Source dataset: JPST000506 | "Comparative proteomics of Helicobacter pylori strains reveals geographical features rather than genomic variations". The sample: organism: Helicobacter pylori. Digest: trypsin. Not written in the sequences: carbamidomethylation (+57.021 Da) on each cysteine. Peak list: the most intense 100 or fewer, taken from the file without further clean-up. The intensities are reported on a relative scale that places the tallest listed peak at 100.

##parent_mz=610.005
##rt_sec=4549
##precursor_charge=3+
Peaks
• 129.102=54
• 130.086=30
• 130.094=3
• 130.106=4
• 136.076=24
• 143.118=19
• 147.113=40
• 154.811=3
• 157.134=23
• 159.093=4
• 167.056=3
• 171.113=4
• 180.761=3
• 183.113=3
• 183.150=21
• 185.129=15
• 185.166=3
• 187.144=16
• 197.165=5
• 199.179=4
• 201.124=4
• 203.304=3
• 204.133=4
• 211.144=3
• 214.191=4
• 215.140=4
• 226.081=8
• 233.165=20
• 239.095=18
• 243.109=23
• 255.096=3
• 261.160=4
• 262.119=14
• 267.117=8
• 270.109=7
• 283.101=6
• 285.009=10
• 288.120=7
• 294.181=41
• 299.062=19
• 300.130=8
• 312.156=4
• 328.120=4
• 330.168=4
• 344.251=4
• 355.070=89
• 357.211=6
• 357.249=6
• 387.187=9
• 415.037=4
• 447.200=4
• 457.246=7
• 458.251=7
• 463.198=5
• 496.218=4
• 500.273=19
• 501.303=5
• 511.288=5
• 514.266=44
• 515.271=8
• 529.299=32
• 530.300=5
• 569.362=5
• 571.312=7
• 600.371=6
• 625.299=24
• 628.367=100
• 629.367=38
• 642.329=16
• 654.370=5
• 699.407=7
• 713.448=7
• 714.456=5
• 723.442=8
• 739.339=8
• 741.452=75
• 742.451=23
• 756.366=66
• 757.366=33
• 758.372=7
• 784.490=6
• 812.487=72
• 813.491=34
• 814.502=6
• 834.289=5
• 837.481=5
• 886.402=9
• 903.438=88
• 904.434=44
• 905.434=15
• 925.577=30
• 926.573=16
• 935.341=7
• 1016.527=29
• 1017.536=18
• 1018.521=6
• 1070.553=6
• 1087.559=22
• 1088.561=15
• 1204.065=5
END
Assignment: KIDTAVLALFNQGYFK
Confidence in the match: 99%
Modifications: none; Chemical formula: C87H134N20O23; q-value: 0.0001; From protein: Outer membrane protein assembly factor BamA (bamA, O25369); Residues: 104-119; Taxon: Helicobacter pylori; Observed mass: 1826.993 Da; Residues whose order the peaks leave open: K1-D3, T4-A5
Matched peaks: {"147.113": "y1", "294.181": "y2", "457.246": "y3", "514.266": "y4", "642.329": "y5", "756.366": "y6", "903.438": "y7", "1016.527": "y8", "1087.559": "y9", "357.211": "b3", "529.299": "b5", "628.367": "b6", "741.452": "b7", "812.487": "b8", "925.577": "b9", "129.102": "y1-H2O", "130.086": "y1-NH3", "625.299": "y5-NH3", "739.339": "y6-NH3", "886.402": "y7-NH3", "511.288": "b5-H2O", "723.442": "b7-H2O", "214.191": "a2", "501.303": "a5", "600.371": "a6", "784.490": "a8", "143.118": "internal AV-CO", "157.134": "internal LA-CO", "171.113": "internal AV", "185.129": "internal LA", "233.165": "internal LF-CO", "243.109": "internal NQ", "261.160": "internal LF", "262.119": "internal FN", "270.109": "internal DTA-H2O", "288.120": "internal DTA", "300.130": "internal NQG", "312.156": "internal IDT-H2O", "330.168": "internal IDT", "387.187": "internal DTAV", "447.200": "internal FNQG", "496.218": "internal QGYF", "136.076": "immonium Y", "130.106": "y1-H2O M+1", "515.271": "y4 M+1", "530.300": "b5 M+1", "629.367": "b6 M+1", "742.451": "b7 M+1", "757.366": "y6 M+1", "758.372": "y6 M+2", "813.491": "b8 M+1", "904.434": "y7 M+1", "905.434": "y7 M+2", "926.573": "b9 M+1", "1017.536": "y8 M+1", "1088.561": "y9 M+1"}